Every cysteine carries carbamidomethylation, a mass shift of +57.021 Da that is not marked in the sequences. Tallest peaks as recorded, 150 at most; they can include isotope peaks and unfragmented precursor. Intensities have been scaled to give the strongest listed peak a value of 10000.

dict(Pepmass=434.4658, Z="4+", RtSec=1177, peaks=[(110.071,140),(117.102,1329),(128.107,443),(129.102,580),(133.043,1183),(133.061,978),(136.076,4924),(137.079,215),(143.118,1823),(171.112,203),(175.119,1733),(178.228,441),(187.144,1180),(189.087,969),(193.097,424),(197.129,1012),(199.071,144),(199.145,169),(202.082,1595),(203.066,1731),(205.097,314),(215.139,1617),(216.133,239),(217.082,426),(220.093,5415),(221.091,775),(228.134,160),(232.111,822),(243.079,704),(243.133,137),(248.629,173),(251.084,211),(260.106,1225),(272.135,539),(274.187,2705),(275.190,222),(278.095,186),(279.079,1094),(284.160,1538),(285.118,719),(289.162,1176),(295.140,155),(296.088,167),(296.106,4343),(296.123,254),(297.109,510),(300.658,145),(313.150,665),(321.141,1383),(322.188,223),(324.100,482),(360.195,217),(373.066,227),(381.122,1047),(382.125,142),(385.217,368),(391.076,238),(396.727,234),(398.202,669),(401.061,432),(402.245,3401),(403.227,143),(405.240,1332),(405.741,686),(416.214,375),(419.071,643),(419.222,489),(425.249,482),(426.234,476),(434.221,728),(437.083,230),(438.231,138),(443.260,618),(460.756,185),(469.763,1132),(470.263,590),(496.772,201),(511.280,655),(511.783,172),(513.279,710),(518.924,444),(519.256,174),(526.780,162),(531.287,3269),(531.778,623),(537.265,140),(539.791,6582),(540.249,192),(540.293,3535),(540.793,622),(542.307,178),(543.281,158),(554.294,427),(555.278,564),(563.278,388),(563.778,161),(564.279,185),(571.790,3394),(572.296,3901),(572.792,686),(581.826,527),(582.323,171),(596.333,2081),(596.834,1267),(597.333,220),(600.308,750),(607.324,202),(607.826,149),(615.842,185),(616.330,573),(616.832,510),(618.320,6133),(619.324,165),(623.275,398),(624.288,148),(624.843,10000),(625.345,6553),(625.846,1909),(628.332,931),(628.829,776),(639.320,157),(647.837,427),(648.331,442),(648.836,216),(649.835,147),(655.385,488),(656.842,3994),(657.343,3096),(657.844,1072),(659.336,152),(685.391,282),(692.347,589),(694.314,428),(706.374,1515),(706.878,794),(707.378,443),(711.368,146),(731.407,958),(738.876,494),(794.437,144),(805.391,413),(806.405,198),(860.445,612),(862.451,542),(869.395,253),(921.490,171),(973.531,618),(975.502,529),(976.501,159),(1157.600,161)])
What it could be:
1) VCYGLGM[Oxidation]EHLREVR (0.99)
Modifications: oxidation on M7
Chemical formula: C73H119N23O22S2
Calculated mass: 1733.8341 Da
Error: -0.0 ppm
From protein: Receptor tyrosine-protein kinase erbB-2 (ERBB2, P04626)
Protein positions: 341-354
Precursor neutral mass: 1733.834 Da
Marked peaks: y1 +R at 175.119, y2 +V at 274.187, y3 +E at 403.227, y6^2 +HLR at 405.240, y7^2 +E at 469.763, y8^2 +M[Oxidation] at 543.281, y9^2 +G at 571.790, y10^2 +L at 628.332, y10^3 at 419.222, y11^2 +G at 656.842, y11^3 at 438.231, b2 +VC at 260.106, y3-H2O at 385.217, y4-NH3 at 542.307, y5-NH3 at 655.385, y6-NH3^2 at 396.727, y7-NH3 at 921.490, y7-H2O^2 at 460.756, y8-CH4SO^2 at 511.280, y9-CH4SO^2 at 539.791, y9-NH3^2 at 563.278, y10-CH4SO^2 at 596.333, y11-CH4SO^2 at 624.843, y11-H2O^2 at 647.837, y11-NH3^2 at 648.331, a2 at 232.111, int GLG at 228.134, int CYG at 381.122, imm(H) at 110.071, imm(C(cam)) at 133.043, imm(Y) at 136.076, imm(Y) M+1 at 137.079, y2 M+1 at 275.190, int CYG M+1 at 382.125, y6^2 M+1 at 405.741, y7^2 M+1 at 470.263, y8-CH4SO^2 M+1 at 511.783, y9-CH4SO^2 M+1 at 540.293, y9-CH4SO^2 M+2 at 540.793, y9-NH3^2 M+1 at 563.778, y9-NH3^2 M+2 at 564.279, y9^2 M+1 at 572.296, y10-CH4SO^2 M+1 at 596.834, y10-CH4SO^2 M+2 at 597.333, y11-CH4SO^2 M+1 at 625.345, y11-CH4SO^2 M+2 at 625.846, y10^2 M+1 at 628.829, y11-NH3^2 M+1 at 648.836, y11^2 M+1 at 657.343, y11^2 M+2 at 657.844

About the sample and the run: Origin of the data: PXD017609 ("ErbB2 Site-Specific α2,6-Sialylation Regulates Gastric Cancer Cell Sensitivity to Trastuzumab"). The sample material stems from Homo sapiens. Sample conditions: material: ErbB2 immunoprecipitate, gel band. Proteins were cut into peptides with trypsin. Fragmentation by HCD; spectra measured on Orbitrap Fusion.